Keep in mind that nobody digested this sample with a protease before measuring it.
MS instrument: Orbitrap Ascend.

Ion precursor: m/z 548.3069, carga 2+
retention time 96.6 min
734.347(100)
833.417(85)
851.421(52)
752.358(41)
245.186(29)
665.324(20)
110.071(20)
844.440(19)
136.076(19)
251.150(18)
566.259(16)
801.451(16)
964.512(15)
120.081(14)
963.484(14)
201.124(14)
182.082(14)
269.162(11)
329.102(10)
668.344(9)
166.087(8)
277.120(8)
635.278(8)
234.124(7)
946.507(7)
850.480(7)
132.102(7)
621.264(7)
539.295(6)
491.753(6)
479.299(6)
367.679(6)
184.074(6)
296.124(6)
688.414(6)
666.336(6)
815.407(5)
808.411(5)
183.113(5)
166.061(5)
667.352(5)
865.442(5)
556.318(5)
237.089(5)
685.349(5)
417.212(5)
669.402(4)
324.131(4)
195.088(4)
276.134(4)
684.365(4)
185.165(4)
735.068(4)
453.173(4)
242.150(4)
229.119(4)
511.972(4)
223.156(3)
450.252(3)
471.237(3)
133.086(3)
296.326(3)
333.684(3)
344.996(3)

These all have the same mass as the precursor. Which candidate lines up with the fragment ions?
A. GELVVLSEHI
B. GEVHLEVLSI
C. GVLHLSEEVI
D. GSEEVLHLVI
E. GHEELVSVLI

Answer: E

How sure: 0.99
Fragment ions: 110.07 [H immonium], 132.10 [y1], 195.09 [b2], 245.19 [y2], 324.13 [b3], 367.68 [b7-H2O^2], 417.21 [b8-H2O^2], 453.17 [b4], 566.26 [b5], 665.32 [b6], 734.35 [b7-H2O], 752.36 [b7], 833.42 [b8-H2O], 851.42 [b8], 946.51 [b9-H2O], 964.51 [b9]